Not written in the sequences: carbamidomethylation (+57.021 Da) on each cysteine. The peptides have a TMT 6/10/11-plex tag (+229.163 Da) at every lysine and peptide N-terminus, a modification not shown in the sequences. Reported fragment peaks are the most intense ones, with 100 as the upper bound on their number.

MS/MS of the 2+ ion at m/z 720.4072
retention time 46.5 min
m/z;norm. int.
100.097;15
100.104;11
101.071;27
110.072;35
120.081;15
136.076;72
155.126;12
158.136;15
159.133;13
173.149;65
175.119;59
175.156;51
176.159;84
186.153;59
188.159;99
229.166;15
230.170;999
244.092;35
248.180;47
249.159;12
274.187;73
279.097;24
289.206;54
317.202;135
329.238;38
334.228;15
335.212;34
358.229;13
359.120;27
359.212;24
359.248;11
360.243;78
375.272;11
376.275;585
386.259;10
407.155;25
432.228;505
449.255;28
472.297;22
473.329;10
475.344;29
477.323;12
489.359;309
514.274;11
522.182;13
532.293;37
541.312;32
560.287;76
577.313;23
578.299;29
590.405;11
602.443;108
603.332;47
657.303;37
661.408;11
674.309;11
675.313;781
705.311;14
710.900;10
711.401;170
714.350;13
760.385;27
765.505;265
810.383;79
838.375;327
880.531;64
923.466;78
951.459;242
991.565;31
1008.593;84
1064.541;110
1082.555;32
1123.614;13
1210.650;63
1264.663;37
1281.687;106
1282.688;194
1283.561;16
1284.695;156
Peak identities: 376.275 is y_1 +K, 489.359 is y_2 +L, 602.443 is y_3 +I, 765.505 is y_4 +Y, 880.531 is y_5 +D, 1008.593 is y_6 +Q, 1123.614 is y_7 +D, 317.202 is b_1 +S, 432.228 is b_2 +D, 560.287 is b_3 +Q, 675.313 is b_4 +D, 838.375 is b_5 +Y, 951.459 is b_6 +I, 1064.541 is b_7 +L, 359.248 is y_1-17, 991.565 is y_6-17, 657.303 is b_4-18, 289.206 is a_1, 532.293 is a_3, 810.383 is a_5, 923.466 is a_6, 711.401 is parent-18(2+), 244.092 is internal DQ, 279.097 is internal DY, 359.120 is internal DQD, 407.155 is internal QDY, 522.182 is internal DQDY, 101.071 is Q immonium, 136.076 is Y immonium, 230.170 is whole tag
Plausible peptides: {"SDQDYILK": "99%"}
Modifications: only the fixed ones | Elemental formula: C59[13C]8H108N12[15N]2O20 | Theoretical neutral mass: 1438.8073 Da | Precursor mass error: -5.2 ppm | Backbone bonds with an ion: 7 of 7 | Observed mass: 1438.800 Da

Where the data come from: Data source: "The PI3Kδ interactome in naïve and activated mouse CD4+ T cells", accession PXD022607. Source species: Mus musculus. Sample details: material: CD4+ T cell blasts; extract: streptavidin affinity purification; mixed: p110δ-AviTag vs control pull-down, unstimulated vs TCR-stimulated. Protein cleavage by trypsin. Mass spectrometer Q Exactive Plus, fragmentation HCD.